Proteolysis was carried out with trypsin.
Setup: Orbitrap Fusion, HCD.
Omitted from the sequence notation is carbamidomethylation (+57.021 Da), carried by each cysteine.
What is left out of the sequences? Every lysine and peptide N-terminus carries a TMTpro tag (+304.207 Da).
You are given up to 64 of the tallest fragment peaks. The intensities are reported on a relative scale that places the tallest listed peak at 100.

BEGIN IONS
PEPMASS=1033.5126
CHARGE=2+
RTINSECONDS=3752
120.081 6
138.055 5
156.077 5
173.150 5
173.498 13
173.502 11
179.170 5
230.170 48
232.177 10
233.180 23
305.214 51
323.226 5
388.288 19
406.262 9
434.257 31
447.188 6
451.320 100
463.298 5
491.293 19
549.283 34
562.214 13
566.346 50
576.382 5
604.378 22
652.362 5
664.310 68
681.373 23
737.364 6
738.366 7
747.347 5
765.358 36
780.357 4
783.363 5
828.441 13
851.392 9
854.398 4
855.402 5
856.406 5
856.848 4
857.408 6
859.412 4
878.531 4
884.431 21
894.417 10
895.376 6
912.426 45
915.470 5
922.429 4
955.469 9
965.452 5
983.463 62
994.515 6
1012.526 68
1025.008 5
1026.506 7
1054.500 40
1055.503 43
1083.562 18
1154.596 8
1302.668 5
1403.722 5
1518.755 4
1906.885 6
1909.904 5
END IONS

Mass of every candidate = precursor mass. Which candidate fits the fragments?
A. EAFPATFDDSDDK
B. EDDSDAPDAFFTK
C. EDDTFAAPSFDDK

C fits best. The matched b and y ions number 5 for A, 4 for B and 15 for C.

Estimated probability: 0.99
Assigned peaks:
m/z 451.32: y1+
m/z 566.35: y2+
m/z 681.37: y3+
m/z 828.44: y4+
m/z 915.47: y5+
m/z 1012.53: y6+
m/z 1083.56: y7+
m/z 1154.60: y8+
m/z 434.26: b1+
m/z 549.28: b2+
m/z 664.31: b3+
m/z 765.36: b4+
m/z 912.43: b5+
m/z 983.46: b6+
m/z 1054.50: b7+
m/z 994.52: y6-H2O+
m/z 747.35: b4-H2O+
m/z 894.42: b5-H2O+
m/z 965.45: b6-H2O+
m/z 406.26: a1+
m/z 737.36: a4+
m/z 884.43: a5+
m/z 955.47: a6+
m/z 1026.51: a7+
m/z 1025.01: precursor-NH3++
m/z 447.19: internal PSFD
m/z 562.21: internal PSFDD
m/z 120.08: Imm-F
m/z 305.21: whole tag
m/z 1055.50: b7+ 13C